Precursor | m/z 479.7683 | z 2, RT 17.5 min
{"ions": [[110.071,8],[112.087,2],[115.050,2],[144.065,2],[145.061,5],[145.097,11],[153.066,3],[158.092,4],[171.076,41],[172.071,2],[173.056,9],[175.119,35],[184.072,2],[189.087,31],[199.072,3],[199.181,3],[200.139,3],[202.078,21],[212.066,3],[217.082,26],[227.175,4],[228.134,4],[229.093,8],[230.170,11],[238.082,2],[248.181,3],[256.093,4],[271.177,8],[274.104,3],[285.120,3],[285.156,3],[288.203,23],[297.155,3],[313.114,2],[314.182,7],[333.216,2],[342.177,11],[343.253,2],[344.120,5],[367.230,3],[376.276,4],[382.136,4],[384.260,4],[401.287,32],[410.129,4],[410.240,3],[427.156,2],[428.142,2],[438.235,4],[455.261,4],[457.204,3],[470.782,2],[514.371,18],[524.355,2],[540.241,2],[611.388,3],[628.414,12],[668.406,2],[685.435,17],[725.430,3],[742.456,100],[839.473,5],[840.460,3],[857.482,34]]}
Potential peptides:
1. TDGGNIILR: almost certain, 99%
Modified residues: none
Formula: C40H71N13O14
Calculated mass: 957.5243 Da
Precursor mass error: -2.4 ppm
Intensity explained: 74%
Residues whose order the peaks leave open: none
Fragment ions:
- imm R-17, 112.087
- int. GG, 115.050
- int. DG-28, 145.061
- y1-17, 158.092
- int. GN, 172.071
- int. DG, 173.056
- y1, 175.119
- a2, 189.087
- b2-18, 199.072
- int. II-28, 199.181
- int. NI-28, 200.139
- b2, 217.082
- int. II, 227.175
- int. NI, 228.134
- int. GGN, 229.093
- b3-18, 256.093
- y2-17, 271.177
- b3, 274.104
- int. GNI, 285.156
- y2, 288.203
- b4-18, 313.114
- int. GGNI, 342.177
- int. DGGN, 344.120
- y3-17, 384.260
- y3, 401.287
- b5-18, 427.156
- b5-17, 428.142
- y4, 514.371
- b6-18, 540.241
- y5-17, 611.388
- y5, 628.414
- y6-17, 668.406
- y6, 685.435
- y7-17, 725.430
- y7, 742.456
- y8-18, 839.473
- y8-17, 840.460
- y8, 857.482

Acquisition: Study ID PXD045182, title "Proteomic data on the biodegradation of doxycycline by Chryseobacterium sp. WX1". This one is from Chryseobacterium sp. P567. Digestion protease: trypsin. Acquisition details: instrument Orbitrap Exploris 480, fragmentation HCD.